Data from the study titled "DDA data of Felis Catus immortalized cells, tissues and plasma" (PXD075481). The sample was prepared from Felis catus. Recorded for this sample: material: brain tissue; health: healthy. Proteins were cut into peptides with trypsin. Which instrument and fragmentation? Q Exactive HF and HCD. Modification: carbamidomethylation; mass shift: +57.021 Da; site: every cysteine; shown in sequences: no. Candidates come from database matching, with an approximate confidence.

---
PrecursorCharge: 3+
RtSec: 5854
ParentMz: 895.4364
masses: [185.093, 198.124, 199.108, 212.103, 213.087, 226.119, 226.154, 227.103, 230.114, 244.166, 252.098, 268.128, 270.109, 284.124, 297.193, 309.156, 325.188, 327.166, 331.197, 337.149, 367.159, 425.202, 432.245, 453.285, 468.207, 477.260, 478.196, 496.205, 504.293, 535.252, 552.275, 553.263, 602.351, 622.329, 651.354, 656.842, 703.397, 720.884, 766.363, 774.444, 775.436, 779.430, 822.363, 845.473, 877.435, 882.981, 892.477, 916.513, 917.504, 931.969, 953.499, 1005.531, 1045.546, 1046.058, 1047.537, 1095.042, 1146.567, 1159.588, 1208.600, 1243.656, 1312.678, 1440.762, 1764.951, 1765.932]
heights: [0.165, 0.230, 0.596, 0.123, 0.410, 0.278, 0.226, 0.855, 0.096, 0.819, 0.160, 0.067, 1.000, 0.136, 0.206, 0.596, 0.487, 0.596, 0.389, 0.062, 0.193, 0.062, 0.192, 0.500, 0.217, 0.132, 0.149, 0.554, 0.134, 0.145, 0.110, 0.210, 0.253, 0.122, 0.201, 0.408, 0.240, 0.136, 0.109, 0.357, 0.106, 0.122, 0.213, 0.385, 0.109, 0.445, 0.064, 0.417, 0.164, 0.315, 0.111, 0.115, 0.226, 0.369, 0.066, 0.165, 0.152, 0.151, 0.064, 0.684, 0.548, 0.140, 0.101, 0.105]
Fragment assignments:
  244.17 y2
  331.20 y3
  432.25 y4
  602.35 y6
  703.40 y7
  774.44 y8
  845.47 y9
  916.51 y10
  1045.55 y11
  1243.66 y13
  622.33 y13^2
  931.97 y19^2
  1095.04 y22^2
  270.11 b3
  367.16 b4
  496.21 b5
  822.36 b8
  226.15 y2-18
  1312.68 y14-98
  656.84 y14-98^2
  1440.76 y15-98
  720.88 y15-98^2
  1764.95 y19-98
  882.98 y19-98^2
  1046.06 y22-98^2
  252.10 b3-18
  478.20 b5-18
  468.21 a5
  185.09 int SP
  198.12 int QP-28
  199.11 int PT
  212.10 int TQ-18
  213.09 int PD
  226.12 int QP
  227.10 int PE
  230.11 int TQ
  309.16 int PTQ-18
  325.19 int PGAV
  327.17 int PTQ
  425.20 int PEPT
  453.29 int PGAVK
  552.28 int PTQPGA
  553.26 int PEPTQ
Peptide candidates:
1) GPDPEPTQPGAVKS[+79.9663]PTEAAATGLTSPK (prob. 98%)
Modifications: phosphorylation on S14
Molecular formula: C112H183N30O44P
Calculated monoisotopic mass: 2683.2742 Da
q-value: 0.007
Source protein: Neural cell adhesion molecule 1 (NCAM1, A0ABI7ZJP6)
Position in protein: 988-1014
Measured neutral mass: 2683.287 Da
Order not shown by the fragments: G1-D3, P6-Q8, P9-S14, P15-T16, G22-L23, P26-K27